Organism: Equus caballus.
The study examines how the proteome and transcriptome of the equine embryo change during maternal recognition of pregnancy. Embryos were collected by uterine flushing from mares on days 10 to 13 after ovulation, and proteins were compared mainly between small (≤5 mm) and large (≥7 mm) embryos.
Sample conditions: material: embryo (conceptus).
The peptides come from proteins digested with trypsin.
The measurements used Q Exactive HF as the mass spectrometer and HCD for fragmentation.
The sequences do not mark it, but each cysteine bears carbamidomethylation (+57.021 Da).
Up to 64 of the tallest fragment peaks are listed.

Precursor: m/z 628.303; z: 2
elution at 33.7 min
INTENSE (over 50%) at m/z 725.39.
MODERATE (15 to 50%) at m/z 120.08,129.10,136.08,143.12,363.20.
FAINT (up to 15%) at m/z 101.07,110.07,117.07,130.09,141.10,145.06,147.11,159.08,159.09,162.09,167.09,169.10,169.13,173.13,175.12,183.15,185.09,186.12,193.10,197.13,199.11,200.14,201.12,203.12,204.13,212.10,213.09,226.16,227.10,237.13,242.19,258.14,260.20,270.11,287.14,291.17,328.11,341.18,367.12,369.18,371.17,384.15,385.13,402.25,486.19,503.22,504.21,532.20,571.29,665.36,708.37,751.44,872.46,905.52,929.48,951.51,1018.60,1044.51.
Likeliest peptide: DPNGFPPEVQR (confidence 0.90)
PTMs: none
Theoretical neutral mass: 1254.5993 Da
Share of listed intensity explained: 44%
Bond coverage: 6 of 10
Measured neutral mass: 1254.591 Da
Fragment ions: 175.12 is y1 +R, 402.25 is y3 +VQ, 725.39 is y6 +PPE, 363.20 is y6^2, 872.46 is y7 +F, 929.48 is y8 +G, 213.09 is b2 +DP, 384.15 is b4 +NG, 708.37 is y6-NH3, 367.12 is b4-NH3, 185.09 is a2, 199.11 is PE-CO internal, 212.10 is PN internal, 227.10 is PE internal, 101.07 is Q immonium, 120.08 is F immonium